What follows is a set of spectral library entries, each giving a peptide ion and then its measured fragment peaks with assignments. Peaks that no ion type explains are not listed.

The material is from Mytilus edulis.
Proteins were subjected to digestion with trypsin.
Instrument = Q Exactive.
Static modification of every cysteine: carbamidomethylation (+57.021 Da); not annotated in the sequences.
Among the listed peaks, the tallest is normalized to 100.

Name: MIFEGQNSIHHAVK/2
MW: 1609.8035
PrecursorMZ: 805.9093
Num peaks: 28
120.081 24 immonium F
129.102 9 y1-H2O+
130.086 7 y1-NH3+
147.112 13 y1+
209.103 9 HA internal
217.136 100 a2+
245.131 40 b2+
246.181 8 y2+
249.123 14 FE-CO internal
275.125 10 HH internal
277.118 19 FE internal
308.171 7 HAV internal
317.216 12 y3+
392.199 12 b3+
454.276 28 y4+
545.790 7 y10++
591.334 30 y5+
601.305 7 y11-H2O++
683.844 15 y12++
704.416 6 y6+
791.453 11 y7+
905.491 19 y8+
1073.538 10 y10-NH3+
1090.569 42 y10+
1201.612 7 y11-H2O+
1202.589 7 y11-NH3+
1219.611 19 y11+
1366.681 40 y12+
Posterior probability: 99%

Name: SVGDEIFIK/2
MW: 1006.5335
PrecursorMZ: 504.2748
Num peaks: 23
72.081 34 immonium V
84.045 3 immonium E-H2O
84.081 11 immonium K-NH3
86.097 42 immonium L/I
102.055 5 immonium E
120.081 12 immonium F
129.102 14 y1-H2O+
130.086 7 y1-NH3+
147.112 11 y1+
159.112 100 a2+
173.055 4 GD internal
187.107 12 b2+
215.138 3 EI-CO internal
233.163 4 IF-CO internal
243.133 3 EI internal
260.196 8 y2+
261.158 5 IF internal
302.097 12 GDE internal
407.265 8 y3+
415.180 9 GDEI internal
649.389 4 y5+
764.415 3 y6+
821.438 20 y7+
Posterior probability: 99%